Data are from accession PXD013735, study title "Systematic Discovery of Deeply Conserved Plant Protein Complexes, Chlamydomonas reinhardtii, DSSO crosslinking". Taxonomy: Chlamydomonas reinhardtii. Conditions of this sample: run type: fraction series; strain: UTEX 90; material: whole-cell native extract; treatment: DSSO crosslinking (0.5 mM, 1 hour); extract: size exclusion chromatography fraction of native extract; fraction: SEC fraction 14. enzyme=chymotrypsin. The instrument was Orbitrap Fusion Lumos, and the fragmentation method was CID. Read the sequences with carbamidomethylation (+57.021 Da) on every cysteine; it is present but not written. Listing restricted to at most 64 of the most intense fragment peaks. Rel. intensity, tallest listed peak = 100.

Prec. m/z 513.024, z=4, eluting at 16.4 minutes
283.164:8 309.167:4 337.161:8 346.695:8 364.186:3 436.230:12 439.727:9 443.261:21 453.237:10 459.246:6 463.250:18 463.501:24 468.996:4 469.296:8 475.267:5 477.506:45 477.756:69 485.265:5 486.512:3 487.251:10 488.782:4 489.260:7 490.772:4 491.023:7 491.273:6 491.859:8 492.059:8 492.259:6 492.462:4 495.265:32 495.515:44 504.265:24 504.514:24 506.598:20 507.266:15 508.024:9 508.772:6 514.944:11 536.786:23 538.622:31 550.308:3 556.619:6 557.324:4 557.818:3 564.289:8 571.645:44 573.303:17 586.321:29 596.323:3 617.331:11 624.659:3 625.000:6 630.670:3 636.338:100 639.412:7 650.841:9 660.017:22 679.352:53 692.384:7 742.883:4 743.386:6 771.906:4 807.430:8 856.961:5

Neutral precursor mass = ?
The expression (m/z − 1.00728) × 4 evaluates to 2048.067 Da.

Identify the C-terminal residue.
Alanine (A)

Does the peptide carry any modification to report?
No modification to report.

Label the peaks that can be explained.
  283.164 y4²⁺
  487.251 y8²⁺
  536.786 y9²⁺
  586.321 y10²⁺
  650.841 y11²⁺
  679.352 y12²⁺
  453.237 y12³⁺
  771.906 y14²⁺
  514.944 y14³⁺
  807.430 y15²⁺
  538.622 y15³⁺
  856.961 y16²⁺
  571.645 y16³⁺
  617.331 y17³⁺
  463.250 y17⁴⁺
  636.338 y18³⁺
  477.506 y18⁴⁺
  660.017 y19³⁺
  495.265 y19⁴⁺
  337.161 b4
  436.230 b5
  507.266 b6
  564.289 b7
  692.384 b8
  346.695 b8²⁺
  439.727 b10²⁺
  489.260 b11²⁺
  742.883 b16²⁺
  309.167 a4
  508.772 precursor-NH3⁴⁺
  463.501 y17⁴⁺ M+1
  477.756 y18⁴⁺ M+1
  495.515 y19⁴⁺ M+1
  743.386 b16²⁺ M+1

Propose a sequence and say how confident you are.
AAGHVAGKGEVVAHAERRYA
Certainty: 0.99